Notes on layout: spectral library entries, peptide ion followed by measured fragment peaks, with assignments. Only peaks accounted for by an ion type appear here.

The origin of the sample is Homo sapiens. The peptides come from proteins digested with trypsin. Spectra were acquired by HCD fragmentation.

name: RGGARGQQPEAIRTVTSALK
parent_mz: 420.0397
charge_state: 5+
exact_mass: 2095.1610
101.071 5 (immonium Q)
129.102 11 (y1-H2O)
130.086 10 (y1-NH3)
147.113 23 (y1)
227.103 5 (int(PE))
249.649 5 (b5^2+)
260.197 15 (y2)
271.151 5 (b3)
278.159 12 (b6^2+)
331.233 5 (y3)
333.675 12 (b7-NH3^2+)
342.188 58 (b4)
397.705 26 (b8-NH3^2+)
406.218 100 (b8^2+)
418.267 14 (y4)
429.254 15 (y12^3+)
494.812 12 (y9^2+)
510.751 4 (b10-NH3^2+)
530.330 48 (y10^2+)
585.846 26 (y11-H2O^2+)
594.851 17 (y11^2+)
643.378 20 (y12^2+)
Match confidence: very strong, 99%

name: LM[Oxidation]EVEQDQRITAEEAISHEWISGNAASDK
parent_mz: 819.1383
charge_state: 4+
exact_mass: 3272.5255
110.071 14 (immonium H)
129.102 15 (y1-H2O)
147.112 14 (y1)
197.128 28 (b2-CH4SO)
261.126 51 (b2)
349.170 19 (y3)
390.167 32 (b3)
489.235 12 (b4)
657.805 12 (y12^2+)
662.308 16 (y7)
701.322 14 (y13^2+)
749.341 51 (y8)
803.140 16 (precursor-CH4SO^4+)
803.389 24 (precursor-CH4SO^4+ iso1)
803.639 23 (precursor-CH4SO^4+ iso2)
805.058 37 (y22^3+)
862.422 29 (y9)
886.091 15 (y24^3+)
929.111 31 (y25^3+)
962.134 31 (y26^3+)
1005.146 100 (y27^3+)
1048.502 46 (y10)
1177.548 29 (y11)
1401.639 13 (y13)
Match confidence: very strong, 99%

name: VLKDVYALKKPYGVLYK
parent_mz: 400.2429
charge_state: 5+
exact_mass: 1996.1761
129.103 100 (y1-H2O)
130.087 18 (y1-NH3)
136.076 83 (immonium Y)
147.113 27 (y1)
185.165 43 (a2)
213.160 18 (b2)
310.176 32 (y2)
423.263 16 (y3)
484.288 7 (y8^2+)
552.982 10 (y14^3+)
553.318 12 (y14^3+ iso1)
595.684 9 (y15^3+)
596.350 8 (y10-NH3^2+)
701.421 16 (b12-NH3^2+)
721.921 8 (y12^2+)
839.470 10 (y7)
Match confidence: very strong, 99%

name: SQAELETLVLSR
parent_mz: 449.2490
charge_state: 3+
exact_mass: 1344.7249
158.093 8 (y1-NH3)
173.093 6 (int(AE-CO))
175.119 24 (y1)
185.165 11 (int(LV-CO))
187.144 11 (int(TL-CO))
197.129 4 (int(TL-H2O))
201.087 11 (int(AE))
213.160 7 (int(LV))
215.139 9 (int(TL))
216.098 24 (b2)
243.134 7 (int(EL))
245.125 15 (y2-NH3)
262.151 24 (y2)
287.135 11 (b3)
314.171 6 (int(AEL))
357.225 5 (y3-H2O)
358.208 6 (y3-NH3)
375.235 76 (y3)
398.166 6 (b4-H2O)
399.150 4 (b4-NH3)
416.178 13 (b4)
456.292 4 (y4-H2O)
457.278 4 (y4-NH3)
474.304 100 (y4)
501.270 4 (a5)
511.249 4 (b5-H2O)
512.238 3 (b5-NH3)
529.262 7 (b5)
587.388 24 (y5)
658.302 5 (b6)
688.435 19 (y6)
741.344 7 (b7-H2O)
759.356 4 (b7)
799.470 7 (y7-H2O)
817.475 4 (y7)
912.551 4 (y8-H2O)
Match confidence: very strong, 99%